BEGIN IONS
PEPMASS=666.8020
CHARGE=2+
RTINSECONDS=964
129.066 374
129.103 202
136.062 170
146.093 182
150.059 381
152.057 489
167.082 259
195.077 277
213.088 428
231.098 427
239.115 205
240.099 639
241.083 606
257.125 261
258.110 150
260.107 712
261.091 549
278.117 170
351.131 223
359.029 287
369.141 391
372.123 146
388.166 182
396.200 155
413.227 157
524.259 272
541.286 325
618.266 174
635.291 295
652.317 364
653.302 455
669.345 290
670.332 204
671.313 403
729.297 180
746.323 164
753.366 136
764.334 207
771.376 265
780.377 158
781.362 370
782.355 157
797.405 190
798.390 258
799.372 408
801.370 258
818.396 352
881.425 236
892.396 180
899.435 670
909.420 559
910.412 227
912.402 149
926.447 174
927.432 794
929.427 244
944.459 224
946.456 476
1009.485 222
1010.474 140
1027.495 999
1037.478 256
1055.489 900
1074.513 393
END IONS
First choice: EEQQRQQQQM - very strong
Share of listed intensity explained: 63%
From protein: Plectin (PLEC, Q15149)
Position in protein: 2669-2678
Species: Homo sapiens
Order not fixed by the main ion series: none
Ions assigned:
y1: 150.06
y2: 278.12
y6: 818.40
y7: 946.46
y8: 1074.51
b5: 671.31
b6: 799.37
b7: 927.43
b8: 1055.49
y2-H2O: 260.11
y2-NH3: 261.09
y3-H2O: 388.17
y6-NH3: 801.37
y7-NH3: 929.43
b2-H2O: 241.08
b3-H2O: 369.14
b5-H2O: 653.30
b6-H2O: 781.36
b7-H2O: 909.42
b7-NH3: 910.41
b8-H2O: 1037.48
a2: 231.10
a6: 771.38
a7: 899.44
a8: 1027.50
int(EQ-H2O): 240.10
int(QQ): 257.13
int(EQ): 258.11
int(QQR): 413.23
int(QQRQ): 541.29

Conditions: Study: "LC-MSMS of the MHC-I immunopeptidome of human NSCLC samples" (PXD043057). Taxonomy: Homo sapiens. Digestion: none; peptides measured without protease treatment. MS used: orbitrap.